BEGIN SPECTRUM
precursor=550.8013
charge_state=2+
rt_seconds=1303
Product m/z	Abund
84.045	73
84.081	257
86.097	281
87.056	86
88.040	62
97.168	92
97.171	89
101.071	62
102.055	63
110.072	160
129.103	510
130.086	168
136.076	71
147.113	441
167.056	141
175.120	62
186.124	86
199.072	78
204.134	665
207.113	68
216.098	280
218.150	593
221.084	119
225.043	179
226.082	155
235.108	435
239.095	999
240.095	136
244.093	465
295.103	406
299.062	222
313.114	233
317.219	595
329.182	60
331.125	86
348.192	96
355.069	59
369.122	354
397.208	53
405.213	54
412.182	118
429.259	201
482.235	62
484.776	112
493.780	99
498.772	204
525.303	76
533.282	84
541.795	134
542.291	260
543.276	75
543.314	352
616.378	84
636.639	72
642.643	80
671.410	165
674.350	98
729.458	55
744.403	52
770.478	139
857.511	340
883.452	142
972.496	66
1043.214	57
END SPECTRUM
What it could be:
- NESVKPVEAK | confident, 99%
Elemental formula: C47H81N13O17
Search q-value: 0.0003
Stretches of unproven order: P6-E8
Identified fragments: E-H2O immonium 84.045, K-NH3 immonium 84.081, a1 87.056, E immonium 102.055, y1-H2O 129.103, y1-NH3 130.086, y1 147.113, a2 216.098, y2 218.150, b2-H2O 226.082, b2 244.093, b3-H2O 313.114, y3-H2O 329.182, b3 331.125, internal-PVEA 397.208, b4-H2O 412.182, y8++ 429.259, y9-H2O++ 484.776, y9++ 493.780, y5-H2O 525.303, precursor-H2O++ 541.795, precursor-NH3++ 542.291, y5 543.314, y6 671.410, y7 770.478, y8 857.511, b8 883.452

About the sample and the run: The sample material stems from Drosophila melanogaster. Enzyme: trypsin. Data were collected with HCD fragmentation on Q Exactive Plus.